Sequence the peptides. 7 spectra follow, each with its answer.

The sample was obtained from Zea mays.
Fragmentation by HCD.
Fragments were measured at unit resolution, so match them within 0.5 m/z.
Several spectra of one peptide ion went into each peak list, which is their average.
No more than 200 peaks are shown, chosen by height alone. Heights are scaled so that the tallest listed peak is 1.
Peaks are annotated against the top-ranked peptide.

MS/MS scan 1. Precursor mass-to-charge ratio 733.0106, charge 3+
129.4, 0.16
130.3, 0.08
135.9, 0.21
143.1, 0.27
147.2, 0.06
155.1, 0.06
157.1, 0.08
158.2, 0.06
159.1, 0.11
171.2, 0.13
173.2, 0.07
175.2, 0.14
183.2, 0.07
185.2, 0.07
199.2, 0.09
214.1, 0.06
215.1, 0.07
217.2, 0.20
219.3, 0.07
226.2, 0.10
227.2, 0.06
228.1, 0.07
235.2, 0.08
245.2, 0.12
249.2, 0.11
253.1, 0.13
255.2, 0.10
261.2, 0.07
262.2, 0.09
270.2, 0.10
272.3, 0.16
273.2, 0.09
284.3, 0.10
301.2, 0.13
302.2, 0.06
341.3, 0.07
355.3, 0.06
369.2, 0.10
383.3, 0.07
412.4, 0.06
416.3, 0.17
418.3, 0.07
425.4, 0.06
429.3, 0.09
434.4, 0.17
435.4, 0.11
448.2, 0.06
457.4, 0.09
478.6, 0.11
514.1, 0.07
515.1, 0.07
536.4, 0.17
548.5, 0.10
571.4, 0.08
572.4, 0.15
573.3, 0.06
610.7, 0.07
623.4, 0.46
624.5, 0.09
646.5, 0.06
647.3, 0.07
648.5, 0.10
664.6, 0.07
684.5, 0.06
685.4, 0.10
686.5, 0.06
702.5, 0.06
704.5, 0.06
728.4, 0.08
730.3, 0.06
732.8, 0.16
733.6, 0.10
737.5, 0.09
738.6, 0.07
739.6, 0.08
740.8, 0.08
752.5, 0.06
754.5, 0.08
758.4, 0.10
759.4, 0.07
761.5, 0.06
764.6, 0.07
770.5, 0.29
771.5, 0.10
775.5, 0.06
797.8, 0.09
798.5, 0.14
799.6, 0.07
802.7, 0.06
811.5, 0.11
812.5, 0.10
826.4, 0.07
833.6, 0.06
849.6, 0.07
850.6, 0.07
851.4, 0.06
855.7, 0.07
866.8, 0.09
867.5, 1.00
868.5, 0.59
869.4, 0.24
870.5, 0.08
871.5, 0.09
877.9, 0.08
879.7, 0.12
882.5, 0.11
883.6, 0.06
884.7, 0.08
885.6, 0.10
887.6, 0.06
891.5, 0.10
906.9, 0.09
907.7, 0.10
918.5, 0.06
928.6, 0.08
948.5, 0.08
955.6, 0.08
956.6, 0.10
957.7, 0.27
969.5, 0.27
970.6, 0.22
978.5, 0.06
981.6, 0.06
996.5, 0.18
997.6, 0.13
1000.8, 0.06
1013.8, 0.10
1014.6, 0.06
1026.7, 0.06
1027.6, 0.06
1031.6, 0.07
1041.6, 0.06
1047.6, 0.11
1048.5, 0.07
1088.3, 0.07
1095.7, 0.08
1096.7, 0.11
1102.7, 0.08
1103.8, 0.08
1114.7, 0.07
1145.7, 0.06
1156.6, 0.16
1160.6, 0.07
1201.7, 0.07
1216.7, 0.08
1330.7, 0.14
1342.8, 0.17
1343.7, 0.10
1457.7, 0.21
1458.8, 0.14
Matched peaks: 159.1 -> Imm-W | 171.2 -> b2+ | 175.2 -> y1+ | 272.3 -> y2+ | 284.3 -> b3+ | 341.3 -> b4+ | 418.3 -> y3-NH3+ | 434.4 -> y7++ | 536.4 -> y4+ | 623.4 -> y5+ | 624.5 -> y5+ isotope | 752.5 -> y6-H2O+ | 770.5 -> y6+ | 771.5 -> y6+ isotope | 855.7 -> b8+ | 867.5 -> y7+ | 868.5 -> y7+ isotope | 879.7 -> y13++ | 957.7 -> y15++ | 978.5 -> y8-H2O+ | 996.5 -> y8+ | 997.6 -> y8+ isotope | 1041.6 -> b9+ | 1156.6 -> y9+ | 1201.7 -> b10+ | 1330.7 -> b11+ | 1342.8 -> y10+ | 1343.7 -> y10+ isotope | 1457.7 -> y11+ | 1458.8 -> y11+ isotope
First choice: GLIGVYHDWC[+57.0215]EPFSTYPR (confidence 99%)
Monoisotopic mass: 2196.0099 Da; Backbone bonds with an ion: 14 of 17

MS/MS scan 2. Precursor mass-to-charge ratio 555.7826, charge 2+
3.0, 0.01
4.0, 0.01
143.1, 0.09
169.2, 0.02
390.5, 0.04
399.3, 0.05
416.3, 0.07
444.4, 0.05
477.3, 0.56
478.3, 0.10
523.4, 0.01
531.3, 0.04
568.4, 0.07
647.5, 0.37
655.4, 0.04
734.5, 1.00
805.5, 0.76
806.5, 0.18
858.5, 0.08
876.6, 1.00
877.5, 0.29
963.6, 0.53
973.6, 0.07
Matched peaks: 477.3 -> y4+ | 478.3 -> y4+ isotope | 531.3 -> y5-NH3+ | 647.5 -> y6+ | 734.5 -> y7+ | 805.5 -> y8+ | 806.5 -> y8+ isotope | 858.5 -> y9-H2O+ | 876.6 -> y9+ | 877.5 -> y9+ isotope | 963.6 -> y10+
First choice: FSAASVAWSGK (confidence 99%)
Monoisotopic mass: 1109.5506 Da; Backbone bonds with an ion: 6 of 10

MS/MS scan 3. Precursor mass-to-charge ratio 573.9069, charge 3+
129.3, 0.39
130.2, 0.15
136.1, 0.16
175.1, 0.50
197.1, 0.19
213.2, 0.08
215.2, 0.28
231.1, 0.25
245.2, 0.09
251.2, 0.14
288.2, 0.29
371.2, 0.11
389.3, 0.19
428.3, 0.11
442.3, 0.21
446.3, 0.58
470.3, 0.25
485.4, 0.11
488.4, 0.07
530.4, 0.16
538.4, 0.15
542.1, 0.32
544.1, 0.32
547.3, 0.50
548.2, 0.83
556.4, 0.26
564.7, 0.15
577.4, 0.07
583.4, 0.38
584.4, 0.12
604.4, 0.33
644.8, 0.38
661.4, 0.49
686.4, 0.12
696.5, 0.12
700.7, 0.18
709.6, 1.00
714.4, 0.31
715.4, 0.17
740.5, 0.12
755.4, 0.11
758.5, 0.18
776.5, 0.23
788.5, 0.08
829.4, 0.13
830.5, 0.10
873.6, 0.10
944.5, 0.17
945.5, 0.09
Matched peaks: 175.1 -> y1+ | 389.3 -> y3+ | 428.3 -> y4-H2O+ | 442.3 -> a5+ | 446.3 -> y4+ | 470.3 -> b5+ | 547.3 -> y5+ | 583.4 -> b6+ | 584.4 -> b6+ isotope | 604.4 -> y6+ | 661.4 -> y7+ | 696.5 -> b7-H2O+ | 714.4 -> b7+ | 715.4 -> b7+ isotope | 758.5 -> y8-H2O+ | 776.5 -> y8+ | 829.4 -> b8+ | 944.5 -> b9+ | 945.5 -> b9+ isotope
First choice: GGSMHLMN[+0.9840]DDGGTGDVR (confidence 99%)
Monoisotopic mass: 1718.6988 Da; Backbone bonds with an ion: 11 of 16

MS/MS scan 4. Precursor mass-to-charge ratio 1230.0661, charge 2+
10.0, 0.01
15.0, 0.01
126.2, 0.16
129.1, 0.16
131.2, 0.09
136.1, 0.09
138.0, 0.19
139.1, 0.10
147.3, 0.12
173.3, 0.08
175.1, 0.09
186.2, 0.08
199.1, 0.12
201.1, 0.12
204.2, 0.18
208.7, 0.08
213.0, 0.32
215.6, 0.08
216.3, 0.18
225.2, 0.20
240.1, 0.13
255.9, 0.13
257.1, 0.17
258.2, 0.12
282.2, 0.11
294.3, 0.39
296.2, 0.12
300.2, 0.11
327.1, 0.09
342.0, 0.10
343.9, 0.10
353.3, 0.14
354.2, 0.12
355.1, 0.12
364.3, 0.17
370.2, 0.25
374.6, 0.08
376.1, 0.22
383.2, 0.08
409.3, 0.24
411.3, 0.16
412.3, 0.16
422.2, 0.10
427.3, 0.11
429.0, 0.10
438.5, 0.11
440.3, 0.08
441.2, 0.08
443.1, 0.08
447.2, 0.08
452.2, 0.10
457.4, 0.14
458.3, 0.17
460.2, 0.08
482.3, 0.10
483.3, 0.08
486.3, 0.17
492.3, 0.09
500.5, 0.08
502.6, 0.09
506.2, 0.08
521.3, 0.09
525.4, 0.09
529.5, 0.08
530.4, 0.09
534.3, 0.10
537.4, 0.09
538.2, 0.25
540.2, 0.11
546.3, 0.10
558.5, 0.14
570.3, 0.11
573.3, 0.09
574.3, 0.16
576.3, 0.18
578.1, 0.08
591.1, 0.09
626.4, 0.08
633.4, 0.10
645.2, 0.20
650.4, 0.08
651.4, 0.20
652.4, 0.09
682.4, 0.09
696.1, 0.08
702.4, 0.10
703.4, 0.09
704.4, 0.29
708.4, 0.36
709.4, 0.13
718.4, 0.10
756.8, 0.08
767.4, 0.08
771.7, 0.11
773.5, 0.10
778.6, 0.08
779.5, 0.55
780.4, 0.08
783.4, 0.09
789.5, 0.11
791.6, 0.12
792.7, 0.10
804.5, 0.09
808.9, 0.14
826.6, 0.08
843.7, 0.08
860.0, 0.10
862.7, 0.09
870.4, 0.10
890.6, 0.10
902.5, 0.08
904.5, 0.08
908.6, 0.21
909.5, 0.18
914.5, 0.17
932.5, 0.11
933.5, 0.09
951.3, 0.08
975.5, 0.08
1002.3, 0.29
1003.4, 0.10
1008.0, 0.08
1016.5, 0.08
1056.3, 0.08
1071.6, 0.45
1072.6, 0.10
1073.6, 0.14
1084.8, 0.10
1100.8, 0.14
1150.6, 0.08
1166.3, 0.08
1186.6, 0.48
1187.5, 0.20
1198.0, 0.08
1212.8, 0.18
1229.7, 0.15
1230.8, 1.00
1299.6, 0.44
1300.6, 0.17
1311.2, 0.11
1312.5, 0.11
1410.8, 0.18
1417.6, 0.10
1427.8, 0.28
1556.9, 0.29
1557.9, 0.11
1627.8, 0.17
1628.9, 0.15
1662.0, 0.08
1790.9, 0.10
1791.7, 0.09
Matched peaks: 136.1 -> Imm-Y | 225.2 -> b2-NH3+ | 294.3 -> y2+ | 353.3 -> b3-NH3+ | 370.2 -> b3+ | 409.3 -> y3+ | 440.3 -> b4-NH3+ | 457.4 -> b4+ | 521.3 -> y4-NH3+ | 537.4 -> b5-NH3+ | 538.2 -> y4+ | 633.4 -> y5-H2O+ | 650.4 -> y11++ | 651.4 -> y5+ | 708.4 -> y6+ | 709.4 -> y6+ isotope | 779.5 -> y7+ | 780.4 -> y7+ isotope | 804.5 -> a7+ | 908.6 -> y8+ | 1002.3 -> y17++ | 1071.6 -> y9+ | 1072.6 -> y9+ isotope | 1186.6 -> y10+ | 1187.5 -> y10+ isotope | 1299.6 -> y11+ | 1300.6 -> y11+ isotope | 1427.8 -> y12+ | 1556.9 -> y13+ | 1557.9 -> y13+ isotope | 1627.8 -> y14+ | 1628.9 -> y14+ isotope | 1790.9 -> y15+ or b16-H2O+
First choice: IQQSPDYAEQLDYEAGLEDFK (confidence 99%)
Monoisotopic mass: 2458.1176 Da; Backbone bonds with an ion: 15 of 20

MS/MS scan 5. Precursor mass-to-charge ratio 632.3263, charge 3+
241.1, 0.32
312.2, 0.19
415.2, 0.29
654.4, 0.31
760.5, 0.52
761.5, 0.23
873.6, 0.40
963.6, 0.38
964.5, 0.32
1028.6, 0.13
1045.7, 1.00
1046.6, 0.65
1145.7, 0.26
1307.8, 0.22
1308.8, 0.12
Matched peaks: 312.2 -> b3-H2O+ | 654.4 -> y11++ | 760.5 -> y6+ | 873.6 -> y7+ | 1028.6 -> y9-NH3+ | 1045.7 -> y9+ | 1046.6 -> y9+ isotope | 1307.8 -> y11+ | 1308.8 -> y11+ isotope
First choice: ISEEEYVTAIKEEINK (confidence 90%)
Monoisotopic mass: 1893.9571 Da; Backbone bonds with an ion: 4 of 15

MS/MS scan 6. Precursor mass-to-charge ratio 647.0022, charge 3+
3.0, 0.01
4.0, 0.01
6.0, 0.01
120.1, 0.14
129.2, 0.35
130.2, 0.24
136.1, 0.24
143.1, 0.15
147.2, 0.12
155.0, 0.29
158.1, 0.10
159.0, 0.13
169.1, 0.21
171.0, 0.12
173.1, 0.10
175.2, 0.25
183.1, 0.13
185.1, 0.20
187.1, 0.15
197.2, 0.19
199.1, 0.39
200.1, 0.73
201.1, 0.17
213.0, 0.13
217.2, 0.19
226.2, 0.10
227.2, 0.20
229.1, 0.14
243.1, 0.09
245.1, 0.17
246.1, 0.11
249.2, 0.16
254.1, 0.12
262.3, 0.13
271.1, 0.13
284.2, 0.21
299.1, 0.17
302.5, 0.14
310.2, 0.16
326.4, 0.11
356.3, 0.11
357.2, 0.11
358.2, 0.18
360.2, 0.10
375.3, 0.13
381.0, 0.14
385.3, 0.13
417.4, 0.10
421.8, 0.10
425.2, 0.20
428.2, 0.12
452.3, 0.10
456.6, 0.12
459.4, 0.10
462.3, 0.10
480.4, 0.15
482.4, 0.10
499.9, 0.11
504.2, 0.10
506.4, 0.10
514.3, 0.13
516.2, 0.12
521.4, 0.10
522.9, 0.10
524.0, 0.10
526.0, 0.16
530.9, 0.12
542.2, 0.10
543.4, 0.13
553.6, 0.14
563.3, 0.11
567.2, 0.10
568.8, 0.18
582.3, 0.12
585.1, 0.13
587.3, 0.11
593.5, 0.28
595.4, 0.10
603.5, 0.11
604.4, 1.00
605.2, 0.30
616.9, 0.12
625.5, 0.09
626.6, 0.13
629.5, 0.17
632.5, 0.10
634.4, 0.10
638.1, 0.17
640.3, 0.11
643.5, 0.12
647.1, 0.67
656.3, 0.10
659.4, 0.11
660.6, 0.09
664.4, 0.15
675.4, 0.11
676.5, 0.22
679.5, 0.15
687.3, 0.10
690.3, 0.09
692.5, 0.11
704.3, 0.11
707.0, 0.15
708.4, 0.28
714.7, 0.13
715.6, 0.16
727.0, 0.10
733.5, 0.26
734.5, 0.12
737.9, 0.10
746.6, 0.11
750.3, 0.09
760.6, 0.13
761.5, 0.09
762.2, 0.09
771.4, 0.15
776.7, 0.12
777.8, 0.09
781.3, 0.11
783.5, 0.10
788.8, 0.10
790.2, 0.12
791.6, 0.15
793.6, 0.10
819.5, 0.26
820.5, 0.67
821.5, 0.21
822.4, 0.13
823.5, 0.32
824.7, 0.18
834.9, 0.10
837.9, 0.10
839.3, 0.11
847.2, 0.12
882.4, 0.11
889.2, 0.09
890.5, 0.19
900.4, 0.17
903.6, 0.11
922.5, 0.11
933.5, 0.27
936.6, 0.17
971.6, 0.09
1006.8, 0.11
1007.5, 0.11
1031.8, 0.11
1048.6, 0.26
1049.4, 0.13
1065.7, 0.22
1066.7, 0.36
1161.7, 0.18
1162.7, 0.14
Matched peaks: 120.1 -> Imm-F | 129.2 -> b2+ | 175.2 -> y1+ | 200.1 -> b3+ | 582.3 -> b7+ | 604.4 -> y6+ | 605.2 -> y6+ isotope | 679.5 -> b8+ or y13++ | 820.5 -> y8+ | 821.5 -> y8+ isotope | 933.5 -> y9+ | 1048.6 -> y10+ | 1049.4 -> y10+ isotope | 1161.7 -> y11+ | 1162.7 -> y11+ isotope
First choice: GAAVPDAPVIDISEPGFGAR (confidence 99%)
Monoisotopic mass: 1937.9847 Da; Backbone bonds with an ion: 9 of 19

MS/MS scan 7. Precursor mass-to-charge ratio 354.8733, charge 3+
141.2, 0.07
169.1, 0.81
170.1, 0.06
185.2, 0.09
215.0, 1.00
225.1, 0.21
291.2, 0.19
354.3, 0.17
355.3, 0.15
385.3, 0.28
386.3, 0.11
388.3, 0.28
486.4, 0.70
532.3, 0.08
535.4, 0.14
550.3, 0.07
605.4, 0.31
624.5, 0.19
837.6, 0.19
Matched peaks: 385.3 -> y3+ | 486.4 -> y4+ | 837.6 -> y7+
First choice: KPVDHTLPR (confidence 90%)
Monoisotopic mass: 1061.5982 Da; Backbone bonds with an ion: 3 of 8